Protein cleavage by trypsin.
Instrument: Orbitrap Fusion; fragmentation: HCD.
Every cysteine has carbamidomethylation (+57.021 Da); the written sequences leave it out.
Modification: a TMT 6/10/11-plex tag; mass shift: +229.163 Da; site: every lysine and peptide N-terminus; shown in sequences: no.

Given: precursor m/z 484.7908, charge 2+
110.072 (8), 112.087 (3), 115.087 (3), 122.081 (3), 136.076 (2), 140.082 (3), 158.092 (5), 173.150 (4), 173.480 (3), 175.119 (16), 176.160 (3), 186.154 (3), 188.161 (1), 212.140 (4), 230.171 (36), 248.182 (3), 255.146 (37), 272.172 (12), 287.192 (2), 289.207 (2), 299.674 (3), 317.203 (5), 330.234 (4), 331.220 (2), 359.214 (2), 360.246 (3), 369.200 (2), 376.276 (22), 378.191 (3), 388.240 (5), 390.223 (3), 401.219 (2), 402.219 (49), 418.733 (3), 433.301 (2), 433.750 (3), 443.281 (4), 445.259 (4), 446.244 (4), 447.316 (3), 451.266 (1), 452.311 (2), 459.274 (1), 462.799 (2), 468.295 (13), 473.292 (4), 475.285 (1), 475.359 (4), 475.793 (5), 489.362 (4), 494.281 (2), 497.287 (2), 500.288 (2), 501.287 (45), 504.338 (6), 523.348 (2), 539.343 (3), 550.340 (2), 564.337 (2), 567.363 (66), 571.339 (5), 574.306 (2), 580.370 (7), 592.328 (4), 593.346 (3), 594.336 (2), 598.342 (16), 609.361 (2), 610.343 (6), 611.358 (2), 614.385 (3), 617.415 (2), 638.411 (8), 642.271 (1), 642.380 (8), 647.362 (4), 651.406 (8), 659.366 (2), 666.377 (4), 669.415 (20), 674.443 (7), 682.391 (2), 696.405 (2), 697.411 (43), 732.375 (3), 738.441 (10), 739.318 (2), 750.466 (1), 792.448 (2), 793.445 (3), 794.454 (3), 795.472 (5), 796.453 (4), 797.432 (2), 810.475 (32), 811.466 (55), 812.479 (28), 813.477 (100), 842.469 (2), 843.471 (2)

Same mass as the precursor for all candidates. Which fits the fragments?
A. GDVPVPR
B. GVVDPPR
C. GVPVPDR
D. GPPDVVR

It is A, GDVPVPR.

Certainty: 0.99
Peaks accounted for:
| m/z | ion |
|---|---|
| 112.087 | Imm-R-NH3 |
| 158.092 | y(1)-NH3+ |
| 175.119 | y(1)+ |
| 230.171 | whole tag |
| 255.146 | y(2)-NH3+ |
| 272.172 | y(2)+ |
| 287.192 | b(1)+ |
| 402.219 | b(2)+ |
| 451.266 | y(4)-NH3+ |
| 468.295 | y(4)+ |
| 473.292 | a(3)+ |
| 501.287 | b(3)+ |
| 550.340 | y(5)-NH3+ |
| 567.363 | y(5)+ |
| 598.342 | b(4)+ |
| 669.415 | a(5)+ |
| 682.391 | y(6)+ |
| 697.411 | b(5)+ |
| 794.454 | b(6)+ |